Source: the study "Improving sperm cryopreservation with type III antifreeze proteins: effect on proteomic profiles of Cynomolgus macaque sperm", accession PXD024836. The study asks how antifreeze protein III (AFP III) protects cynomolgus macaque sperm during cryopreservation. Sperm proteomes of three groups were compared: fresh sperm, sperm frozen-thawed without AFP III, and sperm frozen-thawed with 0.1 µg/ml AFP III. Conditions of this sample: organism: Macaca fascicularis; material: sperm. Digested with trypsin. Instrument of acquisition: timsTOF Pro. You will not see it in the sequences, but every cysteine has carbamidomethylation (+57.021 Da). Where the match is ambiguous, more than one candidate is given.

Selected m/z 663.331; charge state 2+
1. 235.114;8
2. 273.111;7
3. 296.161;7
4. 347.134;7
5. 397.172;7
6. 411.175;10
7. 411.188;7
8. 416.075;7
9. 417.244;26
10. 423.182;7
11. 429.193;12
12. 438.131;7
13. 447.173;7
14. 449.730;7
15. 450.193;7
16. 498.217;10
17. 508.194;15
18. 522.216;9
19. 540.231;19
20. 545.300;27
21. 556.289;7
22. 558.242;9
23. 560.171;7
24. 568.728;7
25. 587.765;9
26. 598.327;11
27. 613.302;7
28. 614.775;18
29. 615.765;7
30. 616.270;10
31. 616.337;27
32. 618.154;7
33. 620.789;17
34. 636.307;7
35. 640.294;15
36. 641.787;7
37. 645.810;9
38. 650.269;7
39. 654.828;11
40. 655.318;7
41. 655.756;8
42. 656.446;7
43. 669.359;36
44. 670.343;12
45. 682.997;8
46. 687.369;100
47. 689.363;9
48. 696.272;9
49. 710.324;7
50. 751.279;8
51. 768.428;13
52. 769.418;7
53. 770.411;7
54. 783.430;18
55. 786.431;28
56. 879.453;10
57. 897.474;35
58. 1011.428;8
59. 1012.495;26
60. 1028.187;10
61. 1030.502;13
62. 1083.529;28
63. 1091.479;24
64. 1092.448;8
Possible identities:
- LEADE(-h2o)VAAQLER (90%)
Formula: C56H92N16O21
Theoretical neutral mass: 1324.6623 Da
Explained intensity: 53%
Bond coverage: 8 of 11
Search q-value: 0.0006
What each peak is: {"417.244": "y3", "545.300": "y4", "616.337": "y5", "687.369": "y6", "786.431": "y7", "897.474": "y8", "1012.495": "y9", "1083.529": "y10", "429.193": "b4", "540.231": "b5", "710.324": "b7", "598.327": "y5-H2O", "669.359": "y6-H2O", "670.343": "y6-NH3", "768.428": "y7-H2O", "769.418": "y7-NH3", "879.453": "y8-H2O", "296.161": "b3-H2O", "411.188": "b4-H2O", "522.216": "b5-H2O", "654.828": "prec-NH3^2+"}